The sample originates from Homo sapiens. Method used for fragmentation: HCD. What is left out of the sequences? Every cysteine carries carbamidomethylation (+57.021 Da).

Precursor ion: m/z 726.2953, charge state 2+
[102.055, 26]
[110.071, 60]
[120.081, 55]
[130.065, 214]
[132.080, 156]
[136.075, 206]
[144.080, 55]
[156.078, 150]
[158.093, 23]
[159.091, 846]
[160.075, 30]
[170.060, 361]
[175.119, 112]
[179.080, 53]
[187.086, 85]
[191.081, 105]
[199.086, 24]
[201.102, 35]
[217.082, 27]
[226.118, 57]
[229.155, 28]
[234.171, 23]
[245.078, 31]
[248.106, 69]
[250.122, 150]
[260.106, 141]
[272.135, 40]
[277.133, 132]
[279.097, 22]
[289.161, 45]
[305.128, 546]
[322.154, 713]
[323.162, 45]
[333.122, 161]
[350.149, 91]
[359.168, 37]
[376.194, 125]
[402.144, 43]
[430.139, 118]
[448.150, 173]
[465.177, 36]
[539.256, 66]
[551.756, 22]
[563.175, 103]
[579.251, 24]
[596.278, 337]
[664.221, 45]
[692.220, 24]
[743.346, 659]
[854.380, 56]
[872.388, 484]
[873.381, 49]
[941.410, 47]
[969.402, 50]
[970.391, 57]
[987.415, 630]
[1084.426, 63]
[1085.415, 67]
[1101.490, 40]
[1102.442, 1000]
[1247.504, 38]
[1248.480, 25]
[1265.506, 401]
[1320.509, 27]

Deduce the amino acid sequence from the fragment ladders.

Since the precursor at m/z 726.2953 has charge 2+, its neutral mass is 1450.576 Da.

With water plus a proton (19.018) as the starting point, the y ladder from the C-terminus reads:
y1 175.119: +156.101 = R
y2 289.161: +114.042 = N
y3 376.194: +87.033 = S
y4 539.256: +163.062 = Y
y5 596.278: +57.022 = G
y6 743.346: +147.068 = F
y7 872.388: +129.042 = E
y8 987.415: +115.027 = a mass that would fit D
y9 1102.442: +115.027 = D
y10 1265.506: +163.064 = Y
From the final y ion to the whole peptide (MH+): 186.08 = W

b-ion ladder, read starting at the N-terminus, from a single proton (1.007):
b2 350.149: +349.142 = a gap consistent with W + Y
b3 465.177: +115.028 = D

Result: WYD(115.027 Da)EFGYSNR, incomplete where a mass is shown.

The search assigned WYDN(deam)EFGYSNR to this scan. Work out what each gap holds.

115.027: N(deam), 115.027 by calculation
Peptide mass: 1450.579 Da (calculated).

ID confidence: 0.99
Peak annotations: 175.119 -> y1; 289.161 -> y2; 376.194 -> y3; 539.256 -> y4; 596.278 -> y5; 743.346 -> y6; 872.388 -> y7; 987.415 -> y8; 1102.442 -> y9; 1265.506 -> y10; 350.149 -> b2; 465.177 -> b3; 158.093 -> y1-17; 272.135 -> y2-17; 359.168 -> y3-17; 579.251 -> y5-17; 854.380 -> y7-18; 969.402 -> y8-18; 970.391 -> y8-17; 1084.426 -> y9-18; 1085.415 -> y9-17; 1247.504 -> y10-18; 1248.480 -> y10-17; 563.175 -> b4-17; 692.220 -> b5-17; 322.154 -> a2; 217.082 -> internal-N(deam)E-28; 245.078 -> internal-N(deam)E; 279.097 -> internal-YD; 102.055 -> imm E; 120.081 -> imm F; 136.075 -> imm Y; 159.091 -> imm W